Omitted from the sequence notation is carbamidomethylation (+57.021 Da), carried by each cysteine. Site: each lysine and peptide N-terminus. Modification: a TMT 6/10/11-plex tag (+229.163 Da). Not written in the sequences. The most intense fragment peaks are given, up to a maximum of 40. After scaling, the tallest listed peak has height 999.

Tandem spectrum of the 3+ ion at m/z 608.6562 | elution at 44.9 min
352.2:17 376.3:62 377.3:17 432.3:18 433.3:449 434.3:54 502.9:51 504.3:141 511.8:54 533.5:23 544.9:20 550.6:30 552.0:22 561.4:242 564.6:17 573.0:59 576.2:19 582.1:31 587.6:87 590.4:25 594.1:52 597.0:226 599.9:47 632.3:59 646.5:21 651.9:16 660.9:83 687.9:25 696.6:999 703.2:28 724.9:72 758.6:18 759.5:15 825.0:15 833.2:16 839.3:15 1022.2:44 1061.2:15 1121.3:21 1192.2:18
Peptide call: FNEADSEVAQAGK
Certainty: very strong
Next best: none in contention
Theoretical neutral mass: 1822.9467 Da
Intensity explained: 77%
Bonds covered: 6 of 12
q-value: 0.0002
Protein: Isoform Beta of E3 ubiquitin-protein ligase TRIM33 (TRIM33, Q9UPN9-2)
Protein positions: 1038-1050
Observed mass: 1822.947 Da
Residues whose order the peaks leave open: F1-E7
Matched peaks: y1 = 376.3, y2 = 433.3, y2+i = 434.3, b7-H2O^2 = 502.9, y3 = 504.3, b7^2 = 511.8, b8^2 = 561.4, b9-H2O^2 = 587.6, b9^2 = 597.0, y4 = 632.3, b10^2 = 660.9, b11^2 = 696.6

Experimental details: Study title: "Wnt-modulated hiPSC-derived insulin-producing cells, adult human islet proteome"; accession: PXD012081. The specimen is from Homo sapiens. Experimental condition: run type: fraction series; material: hiPSC-derived pancreatic endocrine cells and adult pancreatic islets (mixed in TMT pool); extract: basic pH reversed-phase peptide fraction. For digestion, trypsin was used. Spectra were recorded on Orbitrap Fusion using CID fragmentation. MS2 resolution: low (0.5 m/z tolerance).